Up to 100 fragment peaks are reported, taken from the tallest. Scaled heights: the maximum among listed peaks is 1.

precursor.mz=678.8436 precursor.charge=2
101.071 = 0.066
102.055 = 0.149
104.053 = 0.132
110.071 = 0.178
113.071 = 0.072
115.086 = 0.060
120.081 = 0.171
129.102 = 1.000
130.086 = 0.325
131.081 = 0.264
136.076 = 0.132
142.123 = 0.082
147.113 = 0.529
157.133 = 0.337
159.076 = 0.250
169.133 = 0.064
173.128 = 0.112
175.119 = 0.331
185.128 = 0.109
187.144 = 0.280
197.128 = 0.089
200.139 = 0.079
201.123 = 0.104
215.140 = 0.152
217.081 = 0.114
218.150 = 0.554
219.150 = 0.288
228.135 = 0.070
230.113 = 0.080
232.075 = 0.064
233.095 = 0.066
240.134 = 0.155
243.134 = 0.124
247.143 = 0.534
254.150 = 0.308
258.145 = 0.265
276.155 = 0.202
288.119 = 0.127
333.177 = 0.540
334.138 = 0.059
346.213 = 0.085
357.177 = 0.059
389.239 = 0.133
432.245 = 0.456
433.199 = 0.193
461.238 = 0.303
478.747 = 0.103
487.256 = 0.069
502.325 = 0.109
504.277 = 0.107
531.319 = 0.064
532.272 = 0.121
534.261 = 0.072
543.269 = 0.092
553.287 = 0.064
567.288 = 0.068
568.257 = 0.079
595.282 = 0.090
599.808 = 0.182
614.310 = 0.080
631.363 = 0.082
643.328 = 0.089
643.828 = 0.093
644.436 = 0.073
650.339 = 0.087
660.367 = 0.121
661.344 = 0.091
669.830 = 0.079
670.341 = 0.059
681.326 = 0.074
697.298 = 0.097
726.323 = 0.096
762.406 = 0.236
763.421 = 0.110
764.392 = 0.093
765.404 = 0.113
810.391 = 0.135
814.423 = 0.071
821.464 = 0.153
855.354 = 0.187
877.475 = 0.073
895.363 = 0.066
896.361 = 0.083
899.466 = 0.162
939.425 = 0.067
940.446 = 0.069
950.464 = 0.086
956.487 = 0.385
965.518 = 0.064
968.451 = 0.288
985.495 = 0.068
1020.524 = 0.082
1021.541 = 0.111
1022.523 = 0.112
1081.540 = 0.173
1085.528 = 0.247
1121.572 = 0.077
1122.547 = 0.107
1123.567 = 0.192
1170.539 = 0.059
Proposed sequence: ASLEGHMEILEK
Chance of being right: 0.99
PTMs: none
Molecular formula: C58H97N15O20S
Precursor mass error: -2.1 ppm
Matched intensity: 40%
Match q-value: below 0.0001
Species: Mus musculus
What each peak is: 102.055 -> E immonium, 104.053 -> M immonium, 110.071 -> H immonium, 129.102 -> y1-H2O, 130.086 -> y1-NH3, 131.081 -> a2, 147.113 -> y1, 159.076 -> b2, 254.150 -> b3-H2O, 258.145 -> y2-H2O, 276.155 -> y2, 389.239 -> y3, 478.747 -> y8^2, 487.256 -> internal MEIL, 502.325 -> y4, 534.261 -> y9-H2O^2, 543.269 -> y9^2, 567.288 -> a6, 595.282 -> b6, 599.808 -> y10^2, 631.363 -> y5, 643.328 -> y11^2, 643.828 -> y11^2 isotope, 726.323 -> b7, 762.406 -> y6, 899.466 -> y7, 956.487 -> y8, 968.451 -> b9, 1081.540 -> b10, 1085.528 -> y9

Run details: The material is from Mus musculus. Cleavage enzyme: trypsin. The instrument in this experiment was Q Exactive HF; ions were fragmented by HCD.